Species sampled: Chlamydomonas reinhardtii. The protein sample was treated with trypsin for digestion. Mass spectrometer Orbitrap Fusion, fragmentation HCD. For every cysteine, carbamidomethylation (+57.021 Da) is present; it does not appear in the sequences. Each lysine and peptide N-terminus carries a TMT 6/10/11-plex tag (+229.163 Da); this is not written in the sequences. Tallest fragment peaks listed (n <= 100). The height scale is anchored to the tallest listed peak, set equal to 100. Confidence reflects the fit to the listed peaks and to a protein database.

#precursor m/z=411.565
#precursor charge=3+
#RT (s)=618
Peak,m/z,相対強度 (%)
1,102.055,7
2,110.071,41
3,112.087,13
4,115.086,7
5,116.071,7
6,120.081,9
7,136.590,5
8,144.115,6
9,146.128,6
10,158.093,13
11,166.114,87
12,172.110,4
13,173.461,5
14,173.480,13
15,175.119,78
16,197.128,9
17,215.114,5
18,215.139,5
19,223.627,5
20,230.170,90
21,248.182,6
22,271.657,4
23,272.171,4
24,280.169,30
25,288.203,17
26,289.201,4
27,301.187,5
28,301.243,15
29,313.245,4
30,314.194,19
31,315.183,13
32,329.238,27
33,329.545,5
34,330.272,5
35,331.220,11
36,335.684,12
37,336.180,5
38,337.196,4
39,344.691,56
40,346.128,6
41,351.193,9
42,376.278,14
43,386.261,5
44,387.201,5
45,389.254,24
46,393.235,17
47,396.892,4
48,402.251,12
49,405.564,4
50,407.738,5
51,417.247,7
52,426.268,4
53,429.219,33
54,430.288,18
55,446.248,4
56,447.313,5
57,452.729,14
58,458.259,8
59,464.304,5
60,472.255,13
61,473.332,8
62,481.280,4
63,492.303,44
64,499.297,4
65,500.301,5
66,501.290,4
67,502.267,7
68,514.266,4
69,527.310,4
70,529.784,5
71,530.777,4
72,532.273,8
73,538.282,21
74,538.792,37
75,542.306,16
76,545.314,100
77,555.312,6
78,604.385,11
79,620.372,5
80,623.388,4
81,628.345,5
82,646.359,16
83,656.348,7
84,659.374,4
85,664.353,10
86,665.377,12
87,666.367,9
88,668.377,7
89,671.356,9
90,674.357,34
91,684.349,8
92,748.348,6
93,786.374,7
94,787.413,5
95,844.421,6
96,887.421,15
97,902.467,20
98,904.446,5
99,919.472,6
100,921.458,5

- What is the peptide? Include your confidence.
  VTDELDRR
Match confidence: confident
Competing matches: none

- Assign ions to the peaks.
  - Imm-E, 102.055
- Imm-R-NH3, 112.087
- y1-NH3, 158.093
- y2²⁺, 166.114
- y1, 175.119
- y3-NH3²⁺, 215.114
- y3²⁺, 223.627
- tag ion, 230.170
- y4-NH3²⁺, 271.657
- y4²⁺, 280.169
- a1, 301.243
- y2-NH3, 314.194
- b1, 329.238
- y2, 331.220
- y5-H2O²⁺, 335.684
- y5-NH3²⁺, 336.180
- y5²⁺, 344.691
- p-H2O³⁺, 405.564
- y3-NH3, 429.219
- b2, 430.288
- y3, 446.248
- y7²⁺, 452.729
- int. ELDR, 514.266
- b7²⁺, 529.784
- y4-NH3, 542.306
- b3, 545.314
- a4, 646.359
- b4-H2O, 656.348
- b4, 674.357
- y6-NH3, 786.374
- y7-NH3, 887.421
- b6, 902.467
- y7, 904.446

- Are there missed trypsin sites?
  n = 1; after R7.

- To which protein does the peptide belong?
  Dynein-1-beta heavy chain, flagellar inner arm I1 complex (DHC10, Q9MBF8), residues 4135 to 4142.